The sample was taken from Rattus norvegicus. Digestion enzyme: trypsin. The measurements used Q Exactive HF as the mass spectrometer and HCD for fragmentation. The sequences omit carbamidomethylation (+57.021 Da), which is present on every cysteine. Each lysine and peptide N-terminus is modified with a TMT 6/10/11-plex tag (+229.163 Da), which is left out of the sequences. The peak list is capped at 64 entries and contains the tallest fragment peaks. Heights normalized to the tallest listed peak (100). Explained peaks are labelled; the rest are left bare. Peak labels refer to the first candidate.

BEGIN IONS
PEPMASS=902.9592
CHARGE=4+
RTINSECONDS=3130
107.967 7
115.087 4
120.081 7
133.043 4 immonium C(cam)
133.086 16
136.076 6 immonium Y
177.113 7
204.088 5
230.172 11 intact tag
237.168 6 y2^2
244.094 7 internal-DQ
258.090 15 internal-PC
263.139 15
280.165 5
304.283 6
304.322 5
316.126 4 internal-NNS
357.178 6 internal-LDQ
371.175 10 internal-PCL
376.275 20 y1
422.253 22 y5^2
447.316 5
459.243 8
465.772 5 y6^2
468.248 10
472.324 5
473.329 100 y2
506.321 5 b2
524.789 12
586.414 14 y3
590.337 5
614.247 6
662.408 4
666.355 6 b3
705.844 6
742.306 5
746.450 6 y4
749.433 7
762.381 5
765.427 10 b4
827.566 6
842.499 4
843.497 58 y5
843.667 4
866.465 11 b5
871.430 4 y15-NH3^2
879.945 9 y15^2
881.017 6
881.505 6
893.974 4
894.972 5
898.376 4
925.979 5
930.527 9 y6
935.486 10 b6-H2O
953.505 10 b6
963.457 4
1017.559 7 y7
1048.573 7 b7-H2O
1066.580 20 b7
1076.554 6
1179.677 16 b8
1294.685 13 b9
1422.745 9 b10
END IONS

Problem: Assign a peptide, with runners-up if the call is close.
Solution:
1) YLCVTSLLDQLNNSPESGAGDQSSPCLPK (99%)

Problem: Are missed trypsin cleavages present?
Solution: Zero.

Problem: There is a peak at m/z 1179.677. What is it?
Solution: For m/z 1179.677, the assignment is b8: the first 8 residues (YLCVTSLL), charge 1+.